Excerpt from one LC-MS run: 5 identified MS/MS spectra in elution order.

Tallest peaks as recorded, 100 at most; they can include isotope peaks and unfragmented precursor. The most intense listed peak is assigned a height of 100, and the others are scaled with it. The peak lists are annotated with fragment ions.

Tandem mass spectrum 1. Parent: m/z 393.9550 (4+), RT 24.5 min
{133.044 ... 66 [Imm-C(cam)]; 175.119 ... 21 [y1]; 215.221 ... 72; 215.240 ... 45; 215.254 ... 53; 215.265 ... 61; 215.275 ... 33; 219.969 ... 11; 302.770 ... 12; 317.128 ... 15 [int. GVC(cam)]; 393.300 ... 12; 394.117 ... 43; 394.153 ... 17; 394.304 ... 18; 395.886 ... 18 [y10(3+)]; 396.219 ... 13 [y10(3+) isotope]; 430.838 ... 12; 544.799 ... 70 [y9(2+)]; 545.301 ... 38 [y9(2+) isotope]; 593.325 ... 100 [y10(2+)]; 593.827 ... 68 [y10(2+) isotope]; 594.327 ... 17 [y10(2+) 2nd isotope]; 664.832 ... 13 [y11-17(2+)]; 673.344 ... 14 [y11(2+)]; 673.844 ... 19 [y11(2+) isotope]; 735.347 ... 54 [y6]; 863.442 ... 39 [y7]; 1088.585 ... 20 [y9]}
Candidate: AGVC(cam)PPKKSAQ(deam)C(cam)LR [high, 85%]; anything else [very low, 15%]
PTMs: carbamidomethylation on C4, deamidation on Q11 and carbamidomethylation on C12 | Precursor mass error: -0.2 ppm | Bond coverage: 6 of 13 | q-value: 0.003 | Observed mass: 1571.791 Da | Stretches of unproven order: A1-V3, P6-K7, S9-L13

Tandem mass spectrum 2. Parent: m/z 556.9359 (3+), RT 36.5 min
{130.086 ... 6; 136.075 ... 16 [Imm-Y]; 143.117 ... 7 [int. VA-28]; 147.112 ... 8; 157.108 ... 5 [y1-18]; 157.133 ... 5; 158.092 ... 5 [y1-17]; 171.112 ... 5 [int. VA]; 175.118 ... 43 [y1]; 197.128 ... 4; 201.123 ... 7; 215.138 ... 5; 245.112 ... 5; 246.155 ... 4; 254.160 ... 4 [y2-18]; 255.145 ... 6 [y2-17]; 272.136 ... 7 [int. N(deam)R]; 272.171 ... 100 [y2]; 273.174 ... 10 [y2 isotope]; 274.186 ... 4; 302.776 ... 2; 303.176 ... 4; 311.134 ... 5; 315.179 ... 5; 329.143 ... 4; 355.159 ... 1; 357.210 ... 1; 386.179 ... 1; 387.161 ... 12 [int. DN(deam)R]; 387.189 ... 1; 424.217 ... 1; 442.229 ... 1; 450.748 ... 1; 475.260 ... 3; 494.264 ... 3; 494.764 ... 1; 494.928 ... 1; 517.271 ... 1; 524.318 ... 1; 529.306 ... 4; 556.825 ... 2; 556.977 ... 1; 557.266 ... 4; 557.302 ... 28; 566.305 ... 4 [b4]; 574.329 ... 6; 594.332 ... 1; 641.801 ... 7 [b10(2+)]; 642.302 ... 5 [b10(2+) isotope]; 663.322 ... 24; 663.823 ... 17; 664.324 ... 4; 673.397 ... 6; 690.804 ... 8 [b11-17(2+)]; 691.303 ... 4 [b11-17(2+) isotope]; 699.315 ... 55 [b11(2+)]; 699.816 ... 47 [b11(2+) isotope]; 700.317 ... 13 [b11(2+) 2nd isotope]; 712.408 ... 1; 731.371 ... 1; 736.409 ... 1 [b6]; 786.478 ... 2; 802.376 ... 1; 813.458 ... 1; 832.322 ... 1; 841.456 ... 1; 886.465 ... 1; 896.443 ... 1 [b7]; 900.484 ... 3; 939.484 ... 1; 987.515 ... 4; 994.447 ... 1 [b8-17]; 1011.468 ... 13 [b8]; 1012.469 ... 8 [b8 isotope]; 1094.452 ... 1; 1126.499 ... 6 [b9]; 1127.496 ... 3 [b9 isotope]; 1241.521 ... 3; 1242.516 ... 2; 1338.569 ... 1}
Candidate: RFYVVAC(cam)DN(deam)RDPR [very high, 99%]
PTMs: carbamidomethylation on C7 and deamidation on N9 | Precursor mass error: +1.2 ppm | Bond coverage: 8 of 12 | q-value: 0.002 | Observed mass: 1667.786 Da | Stretches of unproven order: R1-V4, V5-A6

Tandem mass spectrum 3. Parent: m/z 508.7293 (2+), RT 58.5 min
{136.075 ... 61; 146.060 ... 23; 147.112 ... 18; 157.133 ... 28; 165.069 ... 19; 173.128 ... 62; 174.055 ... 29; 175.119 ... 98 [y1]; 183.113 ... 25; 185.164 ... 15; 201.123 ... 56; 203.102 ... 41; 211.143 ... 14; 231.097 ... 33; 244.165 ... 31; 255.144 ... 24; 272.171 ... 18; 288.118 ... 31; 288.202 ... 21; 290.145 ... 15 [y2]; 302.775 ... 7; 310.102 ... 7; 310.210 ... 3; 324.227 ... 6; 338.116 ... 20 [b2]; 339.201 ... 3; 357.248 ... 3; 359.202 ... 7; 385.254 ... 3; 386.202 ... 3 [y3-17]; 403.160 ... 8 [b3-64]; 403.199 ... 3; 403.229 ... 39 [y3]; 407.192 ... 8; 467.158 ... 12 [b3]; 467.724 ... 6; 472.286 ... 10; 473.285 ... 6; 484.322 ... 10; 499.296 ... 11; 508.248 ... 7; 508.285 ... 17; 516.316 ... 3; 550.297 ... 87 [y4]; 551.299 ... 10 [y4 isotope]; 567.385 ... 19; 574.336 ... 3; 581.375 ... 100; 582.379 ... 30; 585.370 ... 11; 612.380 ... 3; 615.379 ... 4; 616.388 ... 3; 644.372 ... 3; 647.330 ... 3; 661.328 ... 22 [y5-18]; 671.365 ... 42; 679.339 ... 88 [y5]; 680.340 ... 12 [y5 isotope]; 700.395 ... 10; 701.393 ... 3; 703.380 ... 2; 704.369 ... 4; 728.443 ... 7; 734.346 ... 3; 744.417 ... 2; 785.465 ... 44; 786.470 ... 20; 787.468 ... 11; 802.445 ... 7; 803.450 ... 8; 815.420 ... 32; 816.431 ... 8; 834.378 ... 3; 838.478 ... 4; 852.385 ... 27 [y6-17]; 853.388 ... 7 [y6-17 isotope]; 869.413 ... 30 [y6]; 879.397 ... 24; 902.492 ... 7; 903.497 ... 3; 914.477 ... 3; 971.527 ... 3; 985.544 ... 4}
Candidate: M(ox)W(kyn)EFLDR [high, 90%]
PTMs: oxidation on M1 and oxidation to kynurenine on W2 | Precursor mass error: +0.7 ppm | Bond coverage: 6 of 6 | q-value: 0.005 | Observed mass: 1015.444 Da | Stretches of unproven order: none

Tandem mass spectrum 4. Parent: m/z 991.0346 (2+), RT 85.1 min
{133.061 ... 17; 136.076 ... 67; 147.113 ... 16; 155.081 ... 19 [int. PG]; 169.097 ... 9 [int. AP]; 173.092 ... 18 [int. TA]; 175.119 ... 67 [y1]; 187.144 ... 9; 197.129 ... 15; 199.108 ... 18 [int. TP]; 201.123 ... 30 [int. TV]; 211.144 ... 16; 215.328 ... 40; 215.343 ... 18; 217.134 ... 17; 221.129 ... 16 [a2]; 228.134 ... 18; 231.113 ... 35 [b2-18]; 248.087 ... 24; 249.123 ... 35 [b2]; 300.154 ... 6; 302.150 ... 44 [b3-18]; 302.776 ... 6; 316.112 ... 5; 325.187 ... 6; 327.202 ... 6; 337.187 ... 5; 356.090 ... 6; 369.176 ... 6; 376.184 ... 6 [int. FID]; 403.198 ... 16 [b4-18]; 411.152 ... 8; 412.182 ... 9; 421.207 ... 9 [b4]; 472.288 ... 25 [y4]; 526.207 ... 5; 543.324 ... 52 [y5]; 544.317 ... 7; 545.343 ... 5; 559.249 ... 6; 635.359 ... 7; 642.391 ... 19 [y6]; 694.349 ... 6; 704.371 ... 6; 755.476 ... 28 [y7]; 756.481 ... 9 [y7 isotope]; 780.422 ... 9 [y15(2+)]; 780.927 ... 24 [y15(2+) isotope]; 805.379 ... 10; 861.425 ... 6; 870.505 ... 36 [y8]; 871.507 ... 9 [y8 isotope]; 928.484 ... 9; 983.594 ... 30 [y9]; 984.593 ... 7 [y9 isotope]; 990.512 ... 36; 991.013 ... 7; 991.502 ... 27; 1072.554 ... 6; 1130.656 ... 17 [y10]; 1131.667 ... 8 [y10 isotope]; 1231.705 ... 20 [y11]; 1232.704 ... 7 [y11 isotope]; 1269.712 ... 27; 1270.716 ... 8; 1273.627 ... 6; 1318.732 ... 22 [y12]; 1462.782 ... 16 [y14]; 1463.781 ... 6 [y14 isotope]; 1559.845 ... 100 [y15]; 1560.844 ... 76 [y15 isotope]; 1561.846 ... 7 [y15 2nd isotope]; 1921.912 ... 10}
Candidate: FTATPGSSTFIDLVAPTVR with an M+1 precursor [very high, 99%]
PTMs: none | Bond coverage: 13 of 18 | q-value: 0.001 | Observed mass: 1980.055 Da (M+1 peak) | Stretches of unproven order: F1-T2, A3-T4, G6-S7, P16-V18

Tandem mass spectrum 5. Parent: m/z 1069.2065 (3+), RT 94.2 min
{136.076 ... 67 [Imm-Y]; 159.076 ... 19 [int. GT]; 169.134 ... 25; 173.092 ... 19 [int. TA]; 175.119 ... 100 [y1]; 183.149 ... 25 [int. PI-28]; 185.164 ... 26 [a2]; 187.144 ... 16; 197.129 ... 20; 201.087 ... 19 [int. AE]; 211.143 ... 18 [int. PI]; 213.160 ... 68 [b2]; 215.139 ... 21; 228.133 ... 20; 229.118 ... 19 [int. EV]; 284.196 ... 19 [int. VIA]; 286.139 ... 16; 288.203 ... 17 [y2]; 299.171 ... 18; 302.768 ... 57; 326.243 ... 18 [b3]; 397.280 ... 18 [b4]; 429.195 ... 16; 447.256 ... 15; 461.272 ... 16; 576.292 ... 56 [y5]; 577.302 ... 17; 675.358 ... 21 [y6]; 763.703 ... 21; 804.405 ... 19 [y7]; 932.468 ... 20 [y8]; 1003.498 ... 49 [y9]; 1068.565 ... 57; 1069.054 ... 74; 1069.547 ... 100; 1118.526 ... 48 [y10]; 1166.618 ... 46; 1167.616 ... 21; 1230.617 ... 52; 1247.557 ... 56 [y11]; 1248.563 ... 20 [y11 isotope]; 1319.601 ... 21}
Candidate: IVIAYEPIWAIGTGETATAEDAQEVC(cam)GAIR with an M+1 precursor [high, 90%]
PTMs: carbamidomethylation on C26 | Bond coverage: 12 of 29 | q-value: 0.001 | Observed mass: 3204.598 Da (M+1 peak) | Stretches of unproven order: I1-V2, Y5-A19, C26-A28

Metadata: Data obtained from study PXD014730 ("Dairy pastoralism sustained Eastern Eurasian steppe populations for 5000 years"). Ancient dental calculus from individuals at archaeological sites in the Eastern Eurasian steppe was analysed by shotgun proteomics to detect dietary milk proteins. The aim was to date the onset of ruminant and horse dairying across about 5000 years. The proteins had been digested by trypsin. The experiment used Q Exactive as its mass spectrometer.